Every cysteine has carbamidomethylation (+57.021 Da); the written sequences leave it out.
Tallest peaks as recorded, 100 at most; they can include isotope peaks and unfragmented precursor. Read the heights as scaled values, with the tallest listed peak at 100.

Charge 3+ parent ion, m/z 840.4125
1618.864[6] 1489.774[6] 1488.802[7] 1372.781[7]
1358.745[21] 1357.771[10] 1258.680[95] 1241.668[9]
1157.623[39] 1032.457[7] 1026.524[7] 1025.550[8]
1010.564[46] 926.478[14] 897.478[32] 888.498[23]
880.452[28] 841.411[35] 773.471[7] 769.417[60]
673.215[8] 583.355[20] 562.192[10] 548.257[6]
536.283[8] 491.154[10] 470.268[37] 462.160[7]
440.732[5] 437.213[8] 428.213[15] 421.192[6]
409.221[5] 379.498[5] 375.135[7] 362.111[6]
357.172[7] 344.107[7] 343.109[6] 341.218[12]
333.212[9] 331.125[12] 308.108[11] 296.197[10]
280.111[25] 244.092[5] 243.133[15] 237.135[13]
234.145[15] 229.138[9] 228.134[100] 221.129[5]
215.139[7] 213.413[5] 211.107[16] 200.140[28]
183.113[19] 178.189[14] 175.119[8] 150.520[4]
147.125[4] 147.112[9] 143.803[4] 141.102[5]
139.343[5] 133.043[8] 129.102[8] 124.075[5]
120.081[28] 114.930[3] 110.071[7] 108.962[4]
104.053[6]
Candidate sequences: {"INLEACSNEMVTFLQGELHVSK": "99%"}
Modifications: only the fixed ones
Monoisotopic mass: 2518.2196 Da
Precursor error: -1.6 ppm
Observed mass: 2518.216 Da
Order not shown by the fragments: I1-N2, E4-E9, M10-V11, G16-E17, L18-H19
Assignments: 147.11 is y1; 234.15 is y2; 333.21 is y3; 583.36 is y5; 769.42 is y7; 897.48 is y8; 1010.56 is y9; 1157.62 is y10; 1258.68 is y11; 1488.80 is y13; 228.13 is b2; 341.22 is b3; 129.10 is y1-H2O; 880.45 is y8-NH3; 440.73 is y8-NH3++; 211.11 is b2-NH3; 200.14 is a2; 215.14 is internal-LE-CO; 237.14 is internal-HV; 243.13 is internal-LE; 244.09 is internal-NE; 331.13 is internal-SNE; 362.11 is internal-CSN; 375.14 is internal-NEM; 428.21 is internal-NLEA; 437.21 is internal-GELH; 491.15 is internal-CSNE; 104.05 is immonium M; 110.07 is immonium H; 120.08 is immonium F; 133.04 is immonium C(cam); 229.14 is b2 isotope

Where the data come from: The sample: material: cells. Digestion was done with trypsin. The instrument was Orbitrap Fusion Lumos.